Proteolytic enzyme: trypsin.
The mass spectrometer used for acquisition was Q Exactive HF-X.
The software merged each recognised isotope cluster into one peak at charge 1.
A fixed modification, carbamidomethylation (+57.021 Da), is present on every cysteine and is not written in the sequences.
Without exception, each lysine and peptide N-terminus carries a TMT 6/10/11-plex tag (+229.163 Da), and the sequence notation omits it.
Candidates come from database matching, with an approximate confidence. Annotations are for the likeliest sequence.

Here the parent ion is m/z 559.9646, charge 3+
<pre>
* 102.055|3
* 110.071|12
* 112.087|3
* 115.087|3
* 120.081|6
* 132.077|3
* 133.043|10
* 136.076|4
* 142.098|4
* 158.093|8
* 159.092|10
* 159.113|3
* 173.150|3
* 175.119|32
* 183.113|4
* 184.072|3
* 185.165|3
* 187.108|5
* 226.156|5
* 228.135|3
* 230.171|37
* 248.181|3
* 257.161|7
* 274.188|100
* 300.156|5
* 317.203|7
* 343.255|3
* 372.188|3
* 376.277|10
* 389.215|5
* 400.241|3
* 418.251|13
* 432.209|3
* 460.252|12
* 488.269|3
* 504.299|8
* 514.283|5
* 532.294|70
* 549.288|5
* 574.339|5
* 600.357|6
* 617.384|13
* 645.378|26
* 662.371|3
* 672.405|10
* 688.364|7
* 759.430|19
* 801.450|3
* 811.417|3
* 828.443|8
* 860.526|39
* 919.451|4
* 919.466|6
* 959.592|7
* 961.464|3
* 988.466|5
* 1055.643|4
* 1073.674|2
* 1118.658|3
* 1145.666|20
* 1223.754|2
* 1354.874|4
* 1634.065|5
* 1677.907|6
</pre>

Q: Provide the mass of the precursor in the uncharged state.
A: That works out to 1676.872 Da: (m/z − 1.00728) × 3.

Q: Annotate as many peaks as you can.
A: {"274.188": "y2", "532.294": "b3", "230.171": "whole tag", "175.119": "y1", "645.378": "b4", "418.251": "b2", "617.384": "a4", "460.252": "y4", "672.405": "y6", "133.043": "Imm-C(cam)", "504.299": "a3", "158.093": "y1-NH3", "257.161": "y2-NH3", "317.203": "b1", "919.466": "y8", "514.283": "b3-H2O", "988.466": "b7-H2O", "300.156": "internal-IAD", "389.215": "y3", "187.108": "internal-SV", "919.451": "b6", "228.135": "internal-NL", "159.113": "internal-SV-CO", "112.087": "Imm-R-NH3", "372.188": "y3-NH3", "400.241": "b2-H2O"}

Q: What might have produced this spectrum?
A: STNLNCSVIADVR
P(correct): 0.99

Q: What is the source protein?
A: Large ribosomal subunit protein mL53 (MRPL53, Q96EL3), residues 44 to 56.

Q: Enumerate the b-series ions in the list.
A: b1, b2, b3, b4 and b6.

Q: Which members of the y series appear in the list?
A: y1, y2, y3, y4, y6 and y8.